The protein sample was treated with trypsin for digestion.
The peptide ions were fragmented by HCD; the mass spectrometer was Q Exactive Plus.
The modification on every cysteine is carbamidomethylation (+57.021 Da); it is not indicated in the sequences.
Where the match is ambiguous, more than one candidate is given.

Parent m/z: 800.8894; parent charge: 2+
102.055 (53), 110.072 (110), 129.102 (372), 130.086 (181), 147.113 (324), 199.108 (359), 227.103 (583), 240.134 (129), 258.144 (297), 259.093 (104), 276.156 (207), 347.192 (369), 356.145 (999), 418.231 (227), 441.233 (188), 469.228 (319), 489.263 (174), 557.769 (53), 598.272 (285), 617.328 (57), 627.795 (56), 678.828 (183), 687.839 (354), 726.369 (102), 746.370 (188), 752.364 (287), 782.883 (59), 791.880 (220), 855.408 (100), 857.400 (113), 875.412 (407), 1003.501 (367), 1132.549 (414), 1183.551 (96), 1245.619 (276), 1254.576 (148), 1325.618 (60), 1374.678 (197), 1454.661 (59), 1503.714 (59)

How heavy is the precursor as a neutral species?
M = (m/z − 1.00728) × 2 = 1599.764 Da.

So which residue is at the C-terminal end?
K (lysine).

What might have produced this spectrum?
PEEIEKEEQAAAEK
Certainty: 99%

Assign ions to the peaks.
102.055 = immonium E; 129.102 = y1-H2O; 130.086 = y1-NH3; 147.113 = y1; 199.108 = a2; 227.103 = b2; 258.144 = y2-H2O; 259.093 = int(EE); 276.156 = y2; 347.192 = y3; 356.145 = b3; 418.231 = y4; 441.233 = a4; 469.228 = b4; 489.263 = y5; 557.769 = y10-H2O++; 598.272 = b5; 617.328 = y6; 627.795 = b11++; 678.828 = y12-H2O++; 687.839 = y12++; 726.369 = b6; 746.370 = y7; 752.364 = y13++; 791.880 = parent-H2O++; 855.408 = b7; 857.400 = y8-H2O; 875.412 = y8; 1003.501 = y9; 1132.549 = y10; 1183.551 = b10; 1245.619 = y11; 1254.576 = b11; 1325.618 = b12; 1374.678 = y12; 1454.661 = b13; 1503.714 = y13

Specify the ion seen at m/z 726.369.
m/z 726.369 is b6: the first 6 residues (PEEIEK), charge 1+.

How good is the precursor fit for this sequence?
The calculated m/z is 800.8887, so the error is +0.9 ppm.